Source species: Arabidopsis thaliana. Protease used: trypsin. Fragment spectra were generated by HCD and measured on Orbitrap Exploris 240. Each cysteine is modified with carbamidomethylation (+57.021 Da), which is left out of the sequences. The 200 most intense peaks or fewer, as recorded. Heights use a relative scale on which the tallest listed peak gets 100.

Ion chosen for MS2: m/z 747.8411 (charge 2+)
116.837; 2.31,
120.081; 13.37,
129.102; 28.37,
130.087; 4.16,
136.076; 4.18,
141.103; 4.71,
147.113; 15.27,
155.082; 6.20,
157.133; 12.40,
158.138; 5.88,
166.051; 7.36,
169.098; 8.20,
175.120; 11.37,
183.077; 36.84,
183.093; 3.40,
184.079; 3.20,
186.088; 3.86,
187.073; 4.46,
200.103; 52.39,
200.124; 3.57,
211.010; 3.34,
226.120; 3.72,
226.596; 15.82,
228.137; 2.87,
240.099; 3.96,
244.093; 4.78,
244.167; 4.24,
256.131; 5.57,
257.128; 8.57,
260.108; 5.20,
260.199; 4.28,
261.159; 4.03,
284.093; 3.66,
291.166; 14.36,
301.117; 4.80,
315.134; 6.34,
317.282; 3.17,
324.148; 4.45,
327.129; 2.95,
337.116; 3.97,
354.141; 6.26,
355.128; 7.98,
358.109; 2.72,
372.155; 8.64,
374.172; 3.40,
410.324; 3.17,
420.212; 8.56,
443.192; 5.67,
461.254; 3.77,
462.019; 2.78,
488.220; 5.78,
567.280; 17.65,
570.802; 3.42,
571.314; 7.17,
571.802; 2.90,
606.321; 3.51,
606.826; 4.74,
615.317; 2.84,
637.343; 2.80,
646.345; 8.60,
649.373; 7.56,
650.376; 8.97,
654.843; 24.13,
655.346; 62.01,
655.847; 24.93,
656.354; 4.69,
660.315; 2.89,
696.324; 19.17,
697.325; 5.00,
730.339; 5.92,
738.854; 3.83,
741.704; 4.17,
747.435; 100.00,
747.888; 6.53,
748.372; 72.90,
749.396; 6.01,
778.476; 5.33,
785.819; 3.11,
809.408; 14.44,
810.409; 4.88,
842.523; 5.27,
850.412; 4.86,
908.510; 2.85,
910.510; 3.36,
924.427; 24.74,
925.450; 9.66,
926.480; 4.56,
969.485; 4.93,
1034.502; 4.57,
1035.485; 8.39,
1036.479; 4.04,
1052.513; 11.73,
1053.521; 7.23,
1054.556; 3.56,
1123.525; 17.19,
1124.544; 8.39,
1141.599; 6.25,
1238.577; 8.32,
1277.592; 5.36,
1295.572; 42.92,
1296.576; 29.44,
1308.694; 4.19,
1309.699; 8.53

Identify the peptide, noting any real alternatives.
AQGDAQDIEFEGSK
Confidence in the match: high, 99%
Competing matches: none found

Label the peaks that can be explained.
* 147.113 = y1 +K
* 291.166 = y3 +GS
* 420.212 = y4 +E
* 567.280 = y5 +F
* 696.324 = y6 +E
* 809.408 = y7 +I
* 924.427 = y8 +D
* 1052.513 = y9 +Q
* 1123.525 = y10 +A
* 1238.577 = y11 +D
* 1295.572 = y12 +G
* 200.103 = b2 +AQ
* 257.128 = b3 +G
* 372.155 = b4 +D
* 443.192 = b5 +A
* 129.102 = y1-H2O
* 130.087 = y1-NH3
* 1034.502 = y9-H2O
* 1035.485 = y9-NH3
* 1277.592 = y12-H2O
* 183.077 = b2-NH3
* 240.099 = b3-NH3
* 354.141 = b4-H2O
* 355.128 = b4-NH3
* 186.088 = int. QG
* 187.073 = int. DA
* 244.093 = int. QD
* 301.117 = int. QGD
* 315.134 = int. DAQ
* 120.081 = imm(F)
* 184.079 = b2-NH3 13C
* 697.325 = y6 13C
* 810.409 = y7 13C
* 1053.521 = y9 13C
* 1296.576 = y12 13C